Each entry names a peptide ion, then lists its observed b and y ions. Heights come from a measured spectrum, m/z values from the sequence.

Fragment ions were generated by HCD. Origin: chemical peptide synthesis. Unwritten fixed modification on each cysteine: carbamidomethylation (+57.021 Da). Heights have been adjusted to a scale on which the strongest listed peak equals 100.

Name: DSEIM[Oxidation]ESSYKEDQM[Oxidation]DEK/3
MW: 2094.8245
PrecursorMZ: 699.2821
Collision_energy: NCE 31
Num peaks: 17
147.11 27 y1
203.07 6 b2
276.16 68 y2
391.18 14 y3
519.72 9 y8²⁺
538.22 8 y4
601.26 9 y9²⁺
644.77 18 y10²⁺
666.28 37 y5
688.29 47 y11²⁺
752.81 56 y12²⁺
781.30 23 y6
826.33 100 y13²⁺
910.35 35 y7
1038.44 20 y8
1288.54 17 y10
1375.57 9 y11

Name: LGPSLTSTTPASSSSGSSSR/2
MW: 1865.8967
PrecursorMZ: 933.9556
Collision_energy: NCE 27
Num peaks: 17
175.12 3 y1
355.20 9 b4
468.28 8 b5
569.33 8 b6
656.36 4 b7
667.30 7 y7
754.33 6 y8
757.41 5 b8
848.90 30 y18²⁺
858.46 6 b9
877.41 7 y19²⁺
1009.45 100 y11
1110.50 28 y12
1211.55 22 y13
1298.58 35 y14
1399.63 48 y15
1512.71 7 y16

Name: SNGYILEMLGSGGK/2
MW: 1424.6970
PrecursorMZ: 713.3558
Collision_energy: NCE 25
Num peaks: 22
147.11 3 y1
202.08 19 b2
204.13 3 y2
259.10 25 b3
261.16 5 y3
348.19 7 y4
405.21 26 y5
422.17 24 b4
502.78 1 y10²⁺
518.29 11 y6
535.25 14 b5
584.31 1 y11²⁺
648.34 4 b6
649.33 25 y7
777.38 2 b7
778.38 49 y8
891.46 100 y9
908.42 3 b8
1004.54 66 y10
1021.50 2 b9
1167.61 9 y11
1224.63 21 y12